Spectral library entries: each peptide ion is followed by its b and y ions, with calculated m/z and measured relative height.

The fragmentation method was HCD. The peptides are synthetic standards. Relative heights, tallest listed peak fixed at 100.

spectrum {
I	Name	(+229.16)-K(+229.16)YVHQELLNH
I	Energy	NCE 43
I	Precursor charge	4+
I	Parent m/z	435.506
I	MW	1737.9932
# m/z  Intensity  assignment
156.077  84  y1
270.120  22  y2
294.218  47  b1^2
329.544  7  b4^3
372.231  14  b5^3
375.749  100  b2^2
383.204  8  y3
415.245  7  b6^3
425.284  97  b3^2
493.813  52  b4^2
496.288  4  y4
557.842  13  b5^2
587.428  12  b1
622.364  10  b6^2
625.330  1  y5
750.491  9  b2
849.560  7  b3
}

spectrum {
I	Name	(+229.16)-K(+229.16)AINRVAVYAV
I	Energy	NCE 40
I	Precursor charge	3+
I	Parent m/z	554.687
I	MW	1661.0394
# m/z  Intensity  assignment
118.086  43  y1
189.123  37  y2
294.218  12  b1^2
329.736  15  b2^2
352.187  5  y3
386.278  21  b3^2
443.300  12  b4^2
521.350  23  b5^2
570.885  21  b6^2
587.428  4  b1
606.403  100  b7^2
655.937  76  b8^2
737.469  47  b9^2
772.987  12  b10^2
891.505  8  y8
1004.589  4  y9
1075.626  9  y10
}

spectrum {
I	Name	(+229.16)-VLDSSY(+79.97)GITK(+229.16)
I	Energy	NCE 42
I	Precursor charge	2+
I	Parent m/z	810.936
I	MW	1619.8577
# m/z  Intensity  assignment
329.239  94  b1
376.276  100  y1
442.323  33  b2
477.323  52  y2
557.350  89  b3
590.407  8  y3
644.382  15  b4
647.429  19  y4
731.414  15  b5
890.459  6  y5
977.491  4  y6
1031.465  9  b7
1064.523  14  y7
1292.634  4  y9
}

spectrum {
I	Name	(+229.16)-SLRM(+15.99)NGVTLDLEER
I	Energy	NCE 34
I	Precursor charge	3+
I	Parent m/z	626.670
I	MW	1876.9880
# m/z  Intensity  assignment
175.119  62  y1
293.697  12  b3^2
304.162  100  y2
546.288  75  y4
661.315  25  y5
666.861  50  b10^2
774.399  12  y6
787.924  25  b12^2
875.447  25  y7
}

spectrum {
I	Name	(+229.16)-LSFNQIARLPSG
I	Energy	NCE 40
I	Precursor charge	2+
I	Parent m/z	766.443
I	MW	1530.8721
# m/z  Intensity  assignment
163.071  5  y2
260.124  76  y3
343.254  74  b1
373.208  13  y4
430.286  58  b2
529.309  14  y5
577.355  38  b3
580.343  77  b8^2
600.346  24  y6
636.885  7  b9^2
691.398  51  b4
713.430  14  y7
728.927  3  b11^2
819.456  100  b5
841.489  14  y8
932.540  27  b6
955.532  19  y9
1003.577  24  b7
1102.600  20  y10
1189.632  59  y11
}